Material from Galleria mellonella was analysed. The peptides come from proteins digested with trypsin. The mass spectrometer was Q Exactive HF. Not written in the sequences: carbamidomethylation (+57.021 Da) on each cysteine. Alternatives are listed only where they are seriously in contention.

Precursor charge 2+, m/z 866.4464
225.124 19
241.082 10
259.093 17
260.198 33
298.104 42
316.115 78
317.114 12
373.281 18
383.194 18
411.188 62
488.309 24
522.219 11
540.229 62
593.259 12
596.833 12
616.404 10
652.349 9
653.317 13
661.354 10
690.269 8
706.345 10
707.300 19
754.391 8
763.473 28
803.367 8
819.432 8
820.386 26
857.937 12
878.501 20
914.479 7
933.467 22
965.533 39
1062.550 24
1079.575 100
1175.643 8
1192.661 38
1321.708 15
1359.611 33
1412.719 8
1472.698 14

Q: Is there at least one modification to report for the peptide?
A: Yes, record cyclisation to pyroglutamate on the N-terminus.

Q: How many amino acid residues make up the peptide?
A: Its length is 15 residues.

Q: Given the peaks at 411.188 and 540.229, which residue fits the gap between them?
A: The observed gap, 129.041, agrees with the residue mass of glutamate (E), 129.043.

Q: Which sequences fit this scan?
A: [-17.0265]-QLGEEINSDFKDILK - high

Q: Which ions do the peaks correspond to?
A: y2 +LK at 260.20 | y3 +I at 373.28 | y4 +D at 488.31 | y5 +K at 616.40 | y6 +F at 763.47 | y7 +D at 878.50 | y8 +S at 965.53 | y9 +N at 1079.58 | y10 +I at 1192.66 | y10++ at 596.83 | y11 +E at 1321.71 | y11++ at 661.35 | y13++ +GE at 754.39 | b2 +[-17.0265]-QL at 225.12 | b4 +GE at 411.19 | b5 +E at 540.23 | b6 +I at 653.32 | b12 at 1359.61 | b13 +I at 1472.70 | y9-NH3 at 1062.55 | y10-NH3 at 1175.64 | y11-H2O++ at 652.35 | b5-H2O at 522.22 | a4 at 383.19 | p-NH3++ at 857.94 | int EE-H2O at 241.08 | int EE at 259.09 | int GEE-H2O at 298.10 | int GEE at 316.12

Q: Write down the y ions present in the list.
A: y2, y3, y4, y5, y6, y7, y8, y9, y10, y11 and y13.

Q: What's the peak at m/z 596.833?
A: The annotation at m/z 596.833 is y10++, which stands for the last 10 residues (INSDFKDILK), charge 2+.

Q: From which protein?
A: Apolipophorin (Q68YP1), residues 612 to 626; it is shared, with other genes numbering 1.

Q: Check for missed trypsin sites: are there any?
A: The sequence shows 1: after K11.